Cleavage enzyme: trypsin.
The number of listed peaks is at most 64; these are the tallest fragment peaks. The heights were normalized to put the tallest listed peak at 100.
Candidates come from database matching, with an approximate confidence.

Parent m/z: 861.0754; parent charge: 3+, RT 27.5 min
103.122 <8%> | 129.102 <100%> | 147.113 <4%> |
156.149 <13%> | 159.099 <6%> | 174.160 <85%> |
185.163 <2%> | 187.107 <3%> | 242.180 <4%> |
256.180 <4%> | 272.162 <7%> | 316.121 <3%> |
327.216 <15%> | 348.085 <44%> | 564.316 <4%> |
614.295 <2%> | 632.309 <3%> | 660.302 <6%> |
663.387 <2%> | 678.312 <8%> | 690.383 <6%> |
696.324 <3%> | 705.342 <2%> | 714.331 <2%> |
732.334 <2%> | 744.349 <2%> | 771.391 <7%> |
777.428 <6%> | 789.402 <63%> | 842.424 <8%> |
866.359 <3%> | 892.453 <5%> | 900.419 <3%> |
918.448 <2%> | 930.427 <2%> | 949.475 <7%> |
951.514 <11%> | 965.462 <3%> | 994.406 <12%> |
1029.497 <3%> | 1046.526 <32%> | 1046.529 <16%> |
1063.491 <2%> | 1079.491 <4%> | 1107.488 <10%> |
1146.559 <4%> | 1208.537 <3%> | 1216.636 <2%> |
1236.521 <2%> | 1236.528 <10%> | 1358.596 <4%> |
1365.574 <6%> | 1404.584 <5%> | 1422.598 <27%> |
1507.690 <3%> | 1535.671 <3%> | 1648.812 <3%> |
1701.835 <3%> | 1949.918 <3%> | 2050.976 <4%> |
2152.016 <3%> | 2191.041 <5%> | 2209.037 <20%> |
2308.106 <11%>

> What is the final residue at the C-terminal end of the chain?
Lysine, symbol K.

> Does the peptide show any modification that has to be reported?
Yes, this peptide carries oxidation on M4.

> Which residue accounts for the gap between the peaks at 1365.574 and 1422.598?
A gap of 57.024 fits glycine (G), residue mass 57.021.

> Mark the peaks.
147.113  y1
564.316  y5
663.387  y6
777.428  y7
892.453  y8
949.475  y9
1046.526  y10
1216.636  y12
187.107  b2
994.406  b8
1107.488  b9
1236.528  b10
1365.574  b11
1422.598  b12
1535.671  b13
129.102  y1-H2O
1029.497  y10-NH3
1358.596  b12-CH4SO
1404.584  b12-H2O
1079.491  a9
1208.537  a10
1507.690  a13

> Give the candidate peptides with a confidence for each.
SVEM[+15.9949]HHEQLEEGLPGDNVGFNVK, probability 0.99

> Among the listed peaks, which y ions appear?
y1, y5, y6, y7, y8, y9, y10 and y12.

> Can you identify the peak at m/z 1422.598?
The signal at m/z 1422.598 is annotated b12: the first 12 residues (SVEMHHEQLEEG), charge 1+.

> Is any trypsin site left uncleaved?
Missed cleavages: none.